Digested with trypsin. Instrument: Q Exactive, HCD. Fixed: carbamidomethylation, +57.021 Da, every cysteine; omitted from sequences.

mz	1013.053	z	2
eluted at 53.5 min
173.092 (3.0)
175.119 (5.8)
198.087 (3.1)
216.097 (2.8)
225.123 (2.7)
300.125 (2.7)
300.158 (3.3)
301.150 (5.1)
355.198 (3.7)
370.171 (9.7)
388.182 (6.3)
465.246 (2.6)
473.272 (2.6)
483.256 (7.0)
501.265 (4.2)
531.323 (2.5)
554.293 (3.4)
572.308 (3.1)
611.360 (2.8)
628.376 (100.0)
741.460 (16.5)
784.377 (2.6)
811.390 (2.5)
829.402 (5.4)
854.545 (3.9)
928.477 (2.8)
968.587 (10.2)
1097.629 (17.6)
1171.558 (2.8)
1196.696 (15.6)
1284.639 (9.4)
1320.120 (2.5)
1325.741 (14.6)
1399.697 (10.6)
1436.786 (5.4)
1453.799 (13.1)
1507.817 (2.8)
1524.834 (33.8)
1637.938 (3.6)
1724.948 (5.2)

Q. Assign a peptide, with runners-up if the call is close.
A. TAQSIAQEVENLIPSGLVR
Confidence: confident, 99%

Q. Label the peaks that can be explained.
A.
y1: 175.119
y5: 531.323
y6: 628.376
y7: 741.460
y8: 854.545
y9: 968.587
y10: 1097.629
y11: 1196.696
y12: 1325.741
y13: 1453.799
y14: 1524.834
y16: 1724.948
b2: 173.092
b3: 301.150
b4: 388.182
b5: 501.265
b6: 572.308
b8: 829.402
b9: 928.477
b11: 1171.558
b12: 1284.639
y14-NH3: 1507.817
b4-H2O: 370.171
b5-H2O: 483.256
b6-H2O: 554.293
b8-H2O: 811.390
a5: 473.272
int QS-H2O: 198.087
int QS: 216.097
int IPSG: 355.198